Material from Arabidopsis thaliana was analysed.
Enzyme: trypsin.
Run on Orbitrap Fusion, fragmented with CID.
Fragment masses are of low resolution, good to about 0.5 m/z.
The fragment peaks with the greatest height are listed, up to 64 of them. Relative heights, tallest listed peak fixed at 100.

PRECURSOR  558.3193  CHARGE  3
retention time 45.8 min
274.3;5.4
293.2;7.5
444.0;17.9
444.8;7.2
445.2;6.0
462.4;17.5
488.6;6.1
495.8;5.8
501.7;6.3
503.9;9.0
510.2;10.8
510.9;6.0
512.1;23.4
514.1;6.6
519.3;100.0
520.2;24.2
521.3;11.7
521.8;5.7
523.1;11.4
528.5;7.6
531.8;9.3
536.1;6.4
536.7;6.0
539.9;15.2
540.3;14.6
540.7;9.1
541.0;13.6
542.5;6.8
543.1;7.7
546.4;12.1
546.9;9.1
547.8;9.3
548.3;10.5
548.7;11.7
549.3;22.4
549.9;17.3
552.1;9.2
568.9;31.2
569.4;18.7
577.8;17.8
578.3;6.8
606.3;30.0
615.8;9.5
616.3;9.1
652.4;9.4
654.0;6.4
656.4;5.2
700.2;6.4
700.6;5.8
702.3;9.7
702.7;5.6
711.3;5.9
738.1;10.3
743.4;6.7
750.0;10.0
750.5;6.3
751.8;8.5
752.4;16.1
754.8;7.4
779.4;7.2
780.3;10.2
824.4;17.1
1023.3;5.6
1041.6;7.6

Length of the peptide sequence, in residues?
The peptide has 17 residues.

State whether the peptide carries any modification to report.
No modification to report.

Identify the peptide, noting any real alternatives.
AVVVAKETVGSLGGMVR
Est. probability: 99%
Close rivals: none close

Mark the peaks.
y2 +VR 274.3 | y4 +GM 462.4 | y5 +G 519.3 | y14^2 702.7 | y15^2 +V 752.4 | b11 1041.6 | b13^2 +LG 606.3 | b15^2 +GM 700.6 | b16^2 +V 750.0 | b12-H2O^2 568.9 | y5 iso1 520.2

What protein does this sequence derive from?
Serine/threonine-protein phosphatase BSL1 (BSL1, Q8L7U5), residues 472 to 488; the same sequence is also encoded elsewhere (other genes: 2).

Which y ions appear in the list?
y2, y4, y5, y14 and y15.